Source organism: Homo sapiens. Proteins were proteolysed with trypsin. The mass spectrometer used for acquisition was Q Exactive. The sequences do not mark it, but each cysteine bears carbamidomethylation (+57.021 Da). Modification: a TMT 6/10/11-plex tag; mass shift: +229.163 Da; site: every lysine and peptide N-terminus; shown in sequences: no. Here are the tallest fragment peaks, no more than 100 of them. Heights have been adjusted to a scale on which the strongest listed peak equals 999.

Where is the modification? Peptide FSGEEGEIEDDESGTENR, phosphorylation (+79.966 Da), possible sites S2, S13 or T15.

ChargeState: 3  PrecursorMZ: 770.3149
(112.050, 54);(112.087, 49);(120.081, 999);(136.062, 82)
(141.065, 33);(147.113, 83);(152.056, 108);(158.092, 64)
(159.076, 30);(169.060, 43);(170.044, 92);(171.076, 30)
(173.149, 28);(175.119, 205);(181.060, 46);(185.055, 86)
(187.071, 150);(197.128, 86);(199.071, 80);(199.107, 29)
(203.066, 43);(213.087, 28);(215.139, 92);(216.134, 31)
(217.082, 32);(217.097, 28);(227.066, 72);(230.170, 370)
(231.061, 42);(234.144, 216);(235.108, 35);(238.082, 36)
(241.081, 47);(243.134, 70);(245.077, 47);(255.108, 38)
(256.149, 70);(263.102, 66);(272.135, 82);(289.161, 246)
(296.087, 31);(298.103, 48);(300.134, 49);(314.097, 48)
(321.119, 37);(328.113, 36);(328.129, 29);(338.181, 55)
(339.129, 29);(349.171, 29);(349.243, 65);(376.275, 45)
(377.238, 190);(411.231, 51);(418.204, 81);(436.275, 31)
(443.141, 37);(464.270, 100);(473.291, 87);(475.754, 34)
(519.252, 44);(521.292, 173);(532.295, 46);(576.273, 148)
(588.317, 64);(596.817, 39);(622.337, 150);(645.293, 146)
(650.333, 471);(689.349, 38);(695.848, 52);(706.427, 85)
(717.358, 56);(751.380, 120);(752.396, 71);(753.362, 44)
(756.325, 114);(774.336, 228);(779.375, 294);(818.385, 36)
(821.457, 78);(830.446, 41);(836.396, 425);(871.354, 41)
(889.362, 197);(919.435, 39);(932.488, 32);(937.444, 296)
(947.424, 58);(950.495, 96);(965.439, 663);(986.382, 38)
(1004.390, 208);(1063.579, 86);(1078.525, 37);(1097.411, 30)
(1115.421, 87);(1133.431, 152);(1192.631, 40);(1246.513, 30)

The observation of y(4)+ at 519.252 and y(5)+ at 576.273 is consistent with S13 and inconsistent with T15. Agreement with b(4)+ at 650.333, b(6)+ at 836.396 and b(7)+ at 965.439 is found for S13 but not for S2. So it is S13: FSGEEGEIEDDES(ph)GTENR.

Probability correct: 99%
Peak identities:
- imm F, 120.081
- b(7)+, 965.439
- b(4)+, 650.333
- b(6)+, 836.396
- tag ion, 230.170
- a(7)+, 937.444
- b(5)+, 779.375
- y(2)+, 289.161
- y(7)-H3PO4+, 774.336
- y(9)-H3PO4+, 1004.390
- y(1)+, 175.119
- y(8)-H3PO4+, 889.362
- b(1)+, 377.238
- b(3)+, 521.292
- y(10)-H3PO4+, 1133.431
- int(GE), 187.071
- a(4)+, 622.337
- y(5)+, 576.273
- y(6)-H3PO4+, 645.293
- a(5)+, 751.380
- b(2)+, 464.270
- int(EI-CO), 215.139
- y(2)-NH3+, 272.135
- y(3)+, 418.204
- int(ED-H2O), 227.066
- int(EI), 243.134
- a(1)+, 349.243
- y(1)-NH3+, 158.092
- b(7)-H2O+, 947.424
- imm R-NH3, 112.087
- int(ED), 245.077
- y(4)+, 519.252
- int(GE-H2O), 169.060
- int(DD-CO), 203.066
- int(DD), 231.061
- b(8)+, 1078.525
- b(6)-H2O+, 818.385
- int(GT-H2O), 141.065
- int(ED-CO), 217.082
- a(2)+, 436.275
- int(GT), 159.076
- y(11)-H3PO4+, 1246.513